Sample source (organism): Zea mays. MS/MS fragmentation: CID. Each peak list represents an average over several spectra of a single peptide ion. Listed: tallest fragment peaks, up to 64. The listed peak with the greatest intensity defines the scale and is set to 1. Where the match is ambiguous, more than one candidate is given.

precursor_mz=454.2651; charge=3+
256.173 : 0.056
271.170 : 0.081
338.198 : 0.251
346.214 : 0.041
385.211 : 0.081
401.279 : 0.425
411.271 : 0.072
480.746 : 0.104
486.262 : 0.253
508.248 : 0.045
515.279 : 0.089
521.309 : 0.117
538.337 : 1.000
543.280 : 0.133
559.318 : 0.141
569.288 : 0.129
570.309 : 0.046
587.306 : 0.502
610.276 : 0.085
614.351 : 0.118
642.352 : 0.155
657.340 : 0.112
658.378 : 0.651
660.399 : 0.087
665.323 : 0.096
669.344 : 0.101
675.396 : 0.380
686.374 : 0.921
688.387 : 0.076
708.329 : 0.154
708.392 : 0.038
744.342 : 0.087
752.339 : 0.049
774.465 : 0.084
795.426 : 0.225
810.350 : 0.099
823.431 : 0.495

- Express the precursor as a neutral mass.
  Multiplying (m/z − 1.00728) by 3 gives a neutral mass of 1359.773 Da.

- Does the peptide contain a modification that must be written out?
  No, none to report.

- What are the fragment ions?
  401.28,y3
538.34,y4
675.40,y5
338.20,y5^2+
774.47,y6
256.17,b2
385.21,b3
486.26,b4
587.31,b5
686.37,b6
823.43,b7
480.75,b8^2+
271.17,y2-NH3
521.31,y4-NH3
658.38,y5-NH3
569.29,b5-H2O
669.34,b6-NH3
559.32,a5
795.43,a7

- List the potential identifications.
  RVETTVHHLLR
Probability: 99%

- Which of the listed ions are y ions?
  y3, y4, y5 and y6.

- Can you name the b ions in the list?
  b2, b3, b4, b5, b6, b7 and b8.

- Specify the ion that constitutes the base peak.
  The peak at m/z 538.337 is the ion y4, which here means the last 4 residues (HLLR), charge 1+.

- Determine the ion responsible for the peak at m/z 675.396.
  m/z 675.396 is labelled y5, which refers to the last 5 residues (HHLLR), charge 1+.